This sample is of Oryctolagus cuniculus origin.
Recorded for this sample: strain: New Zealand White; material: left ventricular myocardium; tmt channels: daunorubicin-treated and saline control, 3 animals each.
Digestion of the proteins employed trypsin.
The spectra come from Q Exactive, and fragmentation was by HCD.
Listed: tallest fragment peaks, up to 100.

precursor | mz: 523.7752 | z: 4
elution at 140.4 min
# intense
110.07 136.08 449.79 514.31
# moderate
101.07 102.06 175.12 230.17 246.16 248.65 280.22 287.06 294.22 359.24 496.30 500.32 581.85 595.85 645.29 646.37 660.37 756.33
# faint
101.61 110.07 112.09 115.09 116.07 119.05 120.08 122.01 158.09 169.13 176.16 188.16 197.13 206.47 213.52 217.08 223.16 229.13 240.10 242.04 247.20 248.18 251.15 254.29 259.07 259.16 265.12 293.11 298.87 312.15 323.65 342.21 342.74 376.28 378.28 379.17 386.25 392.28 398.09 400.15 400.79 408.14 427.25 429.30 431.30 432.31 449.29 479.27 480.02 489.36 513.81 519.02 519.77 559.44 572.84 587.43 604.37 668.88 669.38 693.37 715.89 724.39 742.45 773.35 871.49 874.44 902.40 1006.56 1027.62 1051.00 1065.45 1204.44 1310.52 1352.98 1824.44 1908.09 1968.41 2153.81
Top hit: (tmt)-K(tmt)PVDEYEQC(mmts)HLAR
Match probability: 0.99
Other contenders: none
Mods: a TMT 6/10/11-plex tag on the N-terminus, a TMT 6/10/11-plex tag on K1 and methylthio (MMTS) blocking on C9; Monoisotopic mass: 2091.0647 Da; Share of listed intensity explained: 73%; Backbone bonds with an ion: 12 of 12; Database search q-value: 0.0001; Order not shown by the fragments: none
Explained peaks:
101.07,imm(Q)
102.06,imm(E)
110.07,imm(H)
112.09,imm(R-NH3)
136.08,imm(Y)
158.09,y1-NH3
169.13,int. PV-CO
175.12,y1
197.13,int. PV
223.16,int. HL-CO
229.13,y2-NH3
230.17,tag ion
246.16,y2
248.65,y4²⁺
251.15,int. HL
259.07,int. C(mmts)H-CO
265.12,int. EY-CO
287.06,int. C(mmts)H
293.11,int. EY
294.22,b1²⁺
312.15,int. PVD
342.21,y3-NH3
342.74,b2²⁺
359.24,y3
392.28,b3²⁺
400.15,int. C(mmts)HL
408.14,int. DEY
449.79,b4²⁺
479.27,y4-NH3
496.30,y4
514.31,b5²⁺
559.44,a1
587.43,b1
595.85,b6²⁺
645.29,y5
660.37,b7²⁺
715.89,b8-NH3²⁺
724.39,b8²⁺
756.33,y6-NH3
773.35,y6
902.40,y7
1027.62,b5
1065.45,y8